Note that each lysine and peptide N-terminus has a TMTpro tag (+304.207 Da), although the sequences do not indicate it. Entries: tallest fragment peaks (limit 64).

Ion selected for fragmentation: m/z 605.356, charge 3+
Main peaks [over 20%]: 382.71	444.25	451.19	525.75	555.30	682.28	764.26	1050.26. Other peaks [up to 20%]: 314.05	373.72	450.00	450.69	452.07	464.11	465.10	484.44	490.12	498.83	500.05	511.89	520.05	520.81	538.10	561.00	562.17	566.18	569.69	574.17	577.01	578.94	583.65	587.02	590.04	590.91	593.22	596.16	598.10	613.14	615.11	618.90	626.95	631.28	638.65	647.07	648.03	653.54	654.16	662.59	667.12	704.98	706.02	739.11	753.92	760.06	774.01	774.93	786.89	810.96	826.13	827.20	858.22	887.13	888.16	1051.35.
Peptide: QLVELYPESK
Confidence: 99%
Could also be: none
Chemical formula: C71[13C]14H138N14[15N]4O24
Monoisotopic mass: 1813.0482 Da
Bonds covered: 5 of 9
Residues whose order the peaks leave open: Q1-L5
Peak labels:
y4^2: 382.71
b6^2: 525.75
y4: 764.26
y1: 451.19
b6: 1050.26
b5^2: 444.25
b9^2 or y9-H2O^2: 682.28
b6+i: 1051.35
b5: 887.13
y2: 538.10
b7^2: 574.17
y5^2: 464.11
b5+i: 888.16
y3: 667.12
y1+i: 452.07

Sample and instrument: Sample source (organism): Bacillus phage SPO1. Recorded for this sample: material: phage-infected cell lysate; extract: soluble protein after heat treatment (PISA); multiplexed conditions: buffer control, 3′3′-cGAMP 200 µM, 3′3′-cGG 200 µM; heat gradient 48–58 °C. The sample was digested using trypsin. Spectra were recorded on Orbitrap Eclipse using CID fragmentation. Low-resolution MS/MS; allow 0.5 m/z on fragment masses.